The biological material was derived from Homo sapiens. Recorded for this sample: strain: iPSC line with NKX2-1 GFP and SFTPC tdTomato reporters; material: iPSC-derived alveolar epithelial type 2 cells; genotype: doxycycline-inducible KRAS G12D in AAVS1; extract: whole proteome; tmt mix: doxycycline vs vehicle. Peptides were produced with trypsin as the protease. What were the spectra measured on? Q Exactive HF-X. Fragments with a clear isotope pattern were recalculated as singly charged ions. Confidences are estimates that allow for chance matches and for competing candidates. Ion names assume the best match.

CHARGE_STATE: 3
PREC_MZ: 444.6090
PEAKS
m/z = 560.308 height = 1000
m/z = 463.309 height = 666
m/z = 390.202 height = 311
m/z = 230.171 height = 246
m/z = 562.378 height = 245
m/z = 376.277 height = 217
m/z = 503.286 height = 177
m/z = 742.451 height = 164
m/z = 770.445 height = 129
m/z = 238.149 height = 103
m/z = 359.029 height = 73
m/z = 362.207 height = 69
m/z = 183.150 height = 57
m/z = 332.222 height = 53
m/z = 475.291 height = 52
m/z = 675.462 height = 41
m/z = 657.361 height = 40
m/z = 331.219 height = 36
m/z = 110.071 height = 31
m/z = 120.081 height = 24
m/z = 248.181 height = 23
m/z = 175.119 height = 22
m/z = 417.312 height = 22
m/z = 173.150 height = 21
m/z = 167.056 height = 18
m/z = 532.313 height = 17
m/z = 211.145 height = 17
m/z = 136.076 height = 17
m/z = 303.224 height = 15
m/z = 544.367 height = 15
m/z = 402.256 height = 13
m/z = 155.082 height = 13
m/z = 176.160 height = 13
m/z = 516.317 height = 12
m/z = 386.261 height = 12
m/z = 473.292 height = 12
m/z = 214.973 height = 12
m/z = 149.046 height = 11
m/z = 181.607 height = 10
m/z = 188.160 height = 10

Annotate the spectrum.
- 376.28: y1 +K(tmt)
- 463.31: y2 +S
- 562.38: y3 +V
- 675.46: y4 +L
- 390.20: b1 +(tmt)-C(cam)
- 503.29: b2 +L
- 560.31: b3 +G
- 657.36: b4 +P
- 770.45: b5 +L
- 544.37: y3-H2O
- 362.21: a1
- 475.29: a2
- 532.31: a3
- 742.45: a5
- 155.08: internal GP
- 183.15: internal PL-CO
- 211.15: internal PL
- 230.17: cleaved tag

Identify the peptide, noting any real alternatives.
{"(tmt)-C(cam)LGPLVSK(tmt)": "near certain, 99%"}

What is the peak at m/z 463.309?
The m/z 463.309 peak is y2, meaning the last 2 residues (SK), charge 1+.

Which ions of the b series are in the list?
b1, b2, b3, b4 and b5.

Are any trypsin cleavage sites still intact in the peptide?
Count: 0.